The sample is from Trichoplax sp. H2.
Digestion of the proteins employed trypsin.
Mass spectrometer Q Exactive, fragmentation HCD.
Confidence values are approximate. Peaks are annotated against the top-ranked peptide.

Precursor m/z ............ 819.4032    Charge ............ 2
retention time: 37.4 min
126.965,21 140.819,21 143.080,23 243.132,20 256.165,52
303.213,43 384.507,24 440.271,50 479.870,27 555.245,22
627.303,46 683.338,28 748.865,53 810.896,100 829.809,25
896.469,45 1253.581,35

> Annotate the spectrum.
y2 +RK 303.21, y3 +H 440.27, y7 896.47, y10 +NQD 1253.58, b2 +AA 143.08, b3 +L 256.17, b6 +ENQ 627.30, precursor-NH3^2 810.90, int. LE 243.13

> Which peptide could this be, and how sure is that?
* AALENQDNVNEHRK 0.99